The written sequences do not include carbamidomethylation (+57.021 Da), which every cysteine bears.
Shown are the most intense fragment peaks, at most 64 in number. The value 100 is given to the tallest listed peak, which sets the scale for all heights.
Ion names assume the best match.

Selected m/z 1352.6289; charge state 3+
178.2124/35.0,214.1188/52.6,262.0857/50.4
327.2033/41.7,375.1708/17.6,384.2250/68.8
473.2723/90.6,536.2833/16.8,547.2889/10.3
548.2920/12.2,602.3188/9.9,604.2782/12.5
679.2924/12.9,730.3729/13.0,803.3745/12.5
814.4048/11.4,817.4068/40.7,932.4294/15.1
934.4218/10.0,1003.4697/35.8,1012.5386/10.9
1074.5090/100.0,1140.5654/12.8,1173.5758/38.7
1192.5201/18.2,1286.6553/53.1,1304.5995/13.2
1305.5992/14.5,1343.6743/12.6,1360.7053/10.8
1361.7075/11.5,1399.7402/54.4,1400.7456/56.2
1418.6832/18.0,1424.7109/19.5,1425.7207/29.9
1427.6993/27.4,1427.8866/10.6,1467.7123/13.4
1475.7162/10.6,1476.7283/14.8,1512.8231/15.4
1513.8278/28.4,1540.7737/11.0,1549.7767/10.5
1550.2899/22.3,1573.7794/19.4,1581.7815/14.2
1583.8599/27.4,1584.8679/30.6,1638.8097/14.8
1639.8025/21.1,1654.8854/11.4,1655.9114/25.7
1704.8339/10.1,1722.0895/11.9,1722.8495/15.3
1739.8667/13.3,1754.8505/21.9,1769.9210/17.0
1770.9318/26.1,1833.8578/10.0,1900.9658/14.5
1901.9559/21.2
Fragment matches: -
Candidate: unassigned
Observed mass: 4054.865 Da

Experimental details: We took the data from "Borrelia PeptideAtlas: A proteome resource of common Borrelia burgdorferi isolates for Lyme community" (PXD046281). Material from Borreliella burgdorferi was analysed. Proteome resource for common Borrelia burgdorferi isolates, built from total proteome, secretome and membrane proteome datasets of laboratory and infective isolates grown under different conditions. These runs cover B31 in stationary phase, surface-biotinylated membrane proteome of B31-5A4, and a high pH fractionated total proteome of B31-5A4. Sample conditions: run type: fraction series; strain: B31-5A4; extract: total proteome, high pH reversed-phase fractionation; fraction: fraction 4.